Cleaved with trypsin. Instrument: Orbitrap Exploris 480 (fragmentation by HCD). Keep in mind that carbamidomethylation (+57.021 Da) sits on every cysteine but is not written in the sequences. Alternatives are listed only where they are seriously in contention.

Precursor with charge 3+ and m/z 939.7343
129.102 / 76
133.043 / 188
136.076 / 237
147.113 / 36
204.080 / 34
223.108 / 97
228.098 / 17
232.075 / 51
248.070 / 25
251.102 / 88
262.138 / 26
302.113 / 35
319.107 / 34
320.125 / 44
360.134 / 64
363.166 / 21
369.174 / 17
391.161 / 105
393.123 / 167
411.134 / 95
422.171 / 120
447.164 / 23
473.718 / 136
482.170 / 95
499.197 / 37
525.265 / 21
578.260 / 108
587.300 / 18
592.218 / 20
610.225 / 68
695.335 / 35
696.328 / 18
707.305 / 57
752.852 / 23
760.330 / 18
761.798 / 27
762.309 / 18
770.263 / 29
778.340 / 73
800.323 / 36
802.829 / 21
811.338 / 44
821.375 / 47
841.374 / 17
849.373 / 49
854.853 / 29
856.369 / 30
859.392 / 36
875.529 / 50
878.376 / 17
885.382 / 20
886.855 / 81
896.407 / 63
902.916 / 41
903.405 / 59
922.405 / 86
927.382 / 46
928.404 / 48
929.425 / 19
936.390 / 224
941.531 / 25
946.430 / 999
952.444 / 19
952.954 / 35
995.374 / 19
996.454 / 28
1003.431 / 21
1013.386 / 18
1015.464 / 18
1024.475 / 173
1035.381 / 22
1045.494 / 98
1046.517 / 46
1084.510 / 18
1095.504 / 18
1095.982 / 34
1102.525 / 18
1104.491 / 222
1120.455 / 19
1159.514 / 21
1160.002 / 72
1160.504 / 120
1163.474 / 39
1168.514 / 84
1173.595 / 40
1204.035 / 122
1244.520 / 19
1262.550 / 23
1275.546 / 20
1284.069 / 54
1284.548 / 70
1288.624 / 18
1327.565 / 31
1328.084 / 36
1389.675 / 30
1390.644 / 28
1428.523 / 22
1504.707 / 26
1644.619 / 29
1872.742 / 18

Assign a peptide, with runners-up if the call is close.
YSCAQCGSVYHDTDKVPAAEGVCDK, 99%

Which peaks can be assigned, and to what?
* 129.102 = y1-H2O
* 133.043 = imm C(cam)
* 136.076 = imm Y
* 147.113 = y1
* 204.080 = internal-CA-CO
* 223.108 = a2
* 232.075 = internal-CA
* 248.070 = internal-SC
* 251.102 = b2
* 262.138 = y2
* 319.107 = internal-SCA
* 360.134 = internal-CAQ
* 369.174 = internal-PAAE
* 393.123 = b3-H2O
* 411.134 = b3
* 422.171 = y3
* 447.164 = internal-SCAQ
* 473.718 = y9++
* 482.170 = b4
* 525.265 = internal-PAAEGV
* 578.260 = y5
* 587.300 = y11++
* 592.218 = b5-H2O
* 610.225 = b5
* 695.335 = y13++
* 707.305 = y6
* 752.852 = y14++
* 760.330 = y7-H2O
* 770.263 = b6
* 778.340 = y7
* 821.375 = y15++
* 849.373 = y8
* 856.369 = y23+++
* 885.382 = y24+++
* 886.855 = b15++
* 902.916 = y16++
* 927.382 = b16-H2O++
* 928.404 = y9-H2O
* 936.390 = b16++
* 946.430 = y9
* 952.444 = y17++
* 952.954 = y17++ M+1
* 995.374 = b9-H2O
* 1013.386 = b9
* 1015.464 = y19-H2O++
* 1024.475 = y19++
* 1045.494 = y10
* 1095.982 = y20-NH3++
* 1104.491 = y20++
* 1120.455 = b20++
* 1159.514 = y21-H2O++
* 1160.002 = y21-NH3++
* 1160.504 = y21-NH3++ M+1
* 1168.514 = y21++
* 1173.595 = y11
* 1204.035 = y22++
* 1275.546 = y23-NH3++
* 1284.069 = y23++
* 1288.624 = y12
* 1327.565 = y24++
* 1389.675 = y13
* 1428.523 = b12
* 1504.707 = y14
* 1644.619 = b14